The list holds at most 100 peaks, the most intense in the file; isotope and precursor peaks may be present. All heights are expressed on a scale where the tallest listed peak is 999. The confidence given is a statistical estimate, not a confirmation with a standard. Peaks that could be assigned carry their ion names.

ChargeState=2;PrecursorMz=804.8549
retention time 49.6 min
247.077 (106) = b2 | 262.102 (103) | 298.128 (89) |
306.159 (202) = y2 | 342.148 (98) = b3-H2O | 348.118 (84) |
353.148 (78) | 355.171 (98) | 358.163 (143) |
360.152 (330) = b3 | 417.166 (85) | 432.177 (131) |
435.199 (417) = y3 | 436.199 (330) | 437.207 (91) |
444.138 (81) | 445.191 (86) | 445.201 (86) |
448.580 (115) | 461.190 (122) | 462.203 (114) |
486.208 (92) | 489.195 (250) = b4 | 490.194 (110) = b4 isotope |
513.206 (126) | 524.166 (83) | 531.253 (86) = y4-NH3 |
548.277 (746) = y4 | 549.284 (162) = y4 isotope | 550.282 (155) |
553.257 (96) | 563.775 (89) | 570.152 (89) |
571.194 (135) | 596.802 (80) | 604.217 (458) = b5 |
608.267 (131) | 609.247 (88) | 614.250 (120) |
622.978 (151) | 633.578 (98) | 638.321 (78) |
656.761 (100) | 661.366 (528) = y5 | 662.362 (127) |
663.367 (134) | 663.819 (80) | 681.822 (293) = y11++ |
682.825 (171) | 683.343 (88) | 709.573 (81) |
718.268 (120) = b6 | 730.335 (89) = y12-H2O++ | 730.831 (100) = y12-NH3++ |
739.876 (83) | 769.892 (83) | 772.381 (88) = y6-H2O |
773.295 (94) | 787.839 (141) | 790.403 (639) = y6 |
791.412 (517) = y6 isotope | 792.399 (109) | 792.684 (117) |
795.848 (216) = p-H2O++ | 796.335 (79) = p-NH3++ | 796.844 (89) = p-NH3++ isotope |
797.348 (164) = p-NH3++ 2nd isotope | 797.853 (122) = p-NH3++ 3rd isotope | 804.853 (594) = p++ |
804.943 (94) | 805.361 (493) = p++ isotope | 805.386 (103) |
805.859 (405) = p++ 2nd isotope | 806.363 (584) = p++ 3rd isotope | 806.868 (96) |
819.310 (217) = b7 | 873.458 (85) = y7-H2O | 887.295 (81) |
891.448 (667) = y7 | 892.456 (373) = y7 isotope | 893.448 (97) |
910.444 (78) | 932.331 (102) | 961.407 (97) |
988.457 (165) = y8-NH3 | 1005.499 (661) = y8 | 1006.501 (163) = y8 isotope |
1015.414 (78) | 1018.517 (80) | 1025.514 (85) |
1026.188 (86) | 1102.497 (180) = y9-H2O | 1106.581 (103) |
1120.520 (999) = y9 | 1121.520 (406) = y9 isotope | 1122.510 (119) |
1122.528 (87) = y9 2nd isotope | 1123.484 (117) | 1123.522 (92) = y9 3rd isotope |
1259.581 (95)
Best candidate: MDLEDNTELIEMR (0.99)
Elemental formula: C65H109N17O26S2 | Calculated monoisotopic mass: 1607.7171 Da | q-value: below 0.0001 | Measured neutral mass: 1607.695 Da | Order taken from the database: M1-D2, M12-R13

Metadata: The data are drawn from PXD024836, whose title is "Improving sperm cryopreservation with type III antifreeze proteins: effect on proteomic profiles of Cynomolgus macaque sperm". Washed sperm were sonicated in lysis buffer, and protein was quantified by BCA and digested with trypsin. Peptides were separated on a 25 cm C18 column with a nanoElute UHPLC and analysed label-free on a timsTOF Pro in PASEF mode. The protease used was trypsin. MS/MS acquired on timsTOF Pro.